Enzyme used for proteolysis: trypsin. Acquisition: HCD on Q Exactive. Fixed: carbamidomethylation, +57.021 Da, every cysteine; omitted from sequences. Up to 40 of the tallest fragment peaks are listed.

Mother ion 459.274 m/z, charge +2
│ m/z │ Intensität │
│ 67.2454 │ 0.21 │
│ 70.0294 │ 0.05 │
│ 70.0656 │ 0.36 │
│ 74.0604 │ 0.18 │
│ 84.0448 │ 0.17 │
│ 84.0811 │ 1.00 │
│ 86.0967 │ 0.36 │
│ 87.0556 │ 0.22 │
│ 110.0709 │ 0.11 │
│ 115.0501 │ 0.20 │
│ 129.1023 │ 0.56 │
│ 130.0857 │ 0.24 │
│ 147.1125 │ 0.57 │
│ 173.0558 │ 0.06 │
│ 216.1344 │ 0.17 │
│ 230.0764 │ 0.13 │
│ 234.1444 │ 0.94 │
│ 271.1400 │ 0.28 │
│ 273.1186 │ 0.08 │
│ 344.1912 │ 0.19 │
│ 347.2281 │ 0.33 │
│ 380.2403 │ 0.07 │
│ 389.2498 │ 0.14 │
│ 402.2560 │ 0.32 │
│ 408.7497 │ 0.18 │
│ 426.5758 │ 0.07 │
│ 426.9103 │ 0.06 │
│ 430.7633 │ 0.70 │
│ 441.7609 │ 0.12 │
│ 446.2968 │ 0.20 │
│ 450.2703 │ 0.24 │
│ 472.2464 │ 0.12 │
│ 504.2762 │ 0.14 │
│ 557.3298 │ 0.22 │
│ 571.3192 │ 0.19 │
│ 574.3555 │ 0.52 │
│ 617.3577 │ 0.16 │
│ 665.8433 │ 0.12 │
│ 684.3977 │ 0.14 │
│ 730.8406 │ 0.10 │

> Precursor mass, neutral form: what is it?
From (m/z − 1.00728) × 2 we get 916.533 Da.

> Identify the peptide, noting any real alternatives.
- TK(+114.04)QVISK (0.99)

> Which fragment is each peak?
84.08 (imm. K-NH3) | 234.14 (y2+) | 147.11 (y1+) | 129.10 (y1-H2O+) | 574.36 (y5+) | 86.10 (imm. L/I) | 347.23 (y3+) | 450.27 (precursor-H2O++) | 130.09 (y1-NH3+) | 557.33 (y5-NH3+) | 446.30 (y4+) | 344.19 (b2+) | 571.32 (b4+) | 74.06 (a1+) | 408.75 (y6++) | 84.04 (imm. Q-NH3) | 216.13 (y2-H2O+) | 684.40 (b5+) | 472.25 (b3+)

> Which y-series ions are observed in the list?
y1, y2, y3, y4, y5 and y6.

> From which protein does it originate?
Squalene synthase (Fdft1, P53798), residues 359 to 365 (other genes whose proteins hold it: 1).